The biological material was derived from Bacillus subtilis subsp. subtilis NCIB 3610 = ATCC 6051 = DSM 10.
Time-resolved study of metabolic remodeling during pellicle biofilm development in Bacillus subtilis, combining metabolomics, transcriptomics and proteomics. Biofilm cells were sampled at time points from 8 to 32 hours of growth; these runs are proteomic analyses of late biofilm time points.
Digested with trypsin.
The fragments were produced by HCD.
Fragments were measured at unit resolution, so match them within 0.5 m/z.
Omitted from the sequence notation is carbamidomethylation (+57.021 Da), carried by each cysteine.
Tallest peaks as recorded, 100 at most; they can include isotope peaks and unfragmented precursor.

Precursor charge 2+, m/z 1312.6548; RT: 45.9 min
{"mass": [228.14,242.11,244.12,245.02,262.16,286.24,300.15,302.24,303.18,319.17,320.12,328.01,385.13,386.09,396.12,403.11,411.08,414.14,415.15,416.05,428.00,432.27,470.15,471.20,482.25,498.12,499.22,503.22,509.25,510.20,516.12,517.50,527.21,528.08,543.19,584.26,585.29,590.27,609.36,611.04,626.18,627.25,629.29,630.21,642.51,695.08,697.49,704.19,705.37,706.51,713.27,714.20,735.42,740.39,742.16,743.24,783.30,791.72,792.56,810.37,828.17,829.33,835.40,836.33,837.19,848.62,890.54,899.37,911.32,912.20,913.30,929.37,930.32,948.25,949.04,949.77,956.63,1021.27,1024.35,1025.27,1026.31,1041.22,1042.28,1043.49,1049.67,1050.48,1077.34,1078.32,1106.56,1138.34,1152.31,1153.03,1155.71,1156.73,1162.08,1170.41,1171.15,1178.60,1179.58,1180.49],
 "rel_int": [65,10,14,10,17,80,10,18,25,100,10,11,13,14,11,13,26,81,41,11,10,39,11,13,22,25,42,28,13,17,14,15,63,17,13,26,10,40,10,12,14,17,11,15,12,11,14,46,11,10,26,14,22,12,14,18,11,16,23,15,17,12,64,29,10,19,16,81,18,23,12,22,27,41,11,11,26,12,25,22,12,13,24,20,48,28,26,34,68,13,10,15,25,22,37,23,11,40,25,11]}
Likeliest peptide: GEVQIGEDTIIGPHTEIMNSAIGSR (very high)
Monoisotopic mass: 2623.2912 Da
Share of listed intensity explained: 50%
Backbone bonds with an ion: 18 of 24
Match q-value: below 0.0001
Protein: Bifunctional protein GlmU (glmU, P14192)
Explained peaks: y(2)-H2O at 244.12 | y(2) at 262.16 | b(3) at 286.24 | y(3) at 319.17 | b(4)-H2O at 396.12 | b(4) at 414.14 | y(4) at 432.27 | a(5) at 499.22 | y(5) at 503.22 | b(5)-H2O at 509.25 | b(5)-NH3 at 510.20 | b(5) at 527.21 | b(5) 13C at 528.08 | b(6) at 584.26 | b(6) 13C at 585.29 | y(6) at 590.27 | y(7) at 704.19 | y(7) 13C at 705.37 | b(7) at 713.27 | b(7) 13C at 714.20 | y(14)(2+) at 735.42 | b(8)-H2O at 810.37 | y(8) at 835.40 | y(8) 13C at 836.33 | y(17)(2+) at 899.37 | b(9)-H2O at 911.32 | b(9) at 929.37 | y(9) at 948.25 | y(18)(2+) at 956.63 | b(10)-H2O at 1024.35 | y(20)(2+) at 1049.67 | y(10) at 1077.34 | y(11) at 1178.60 | y(11) 13C at 1179.58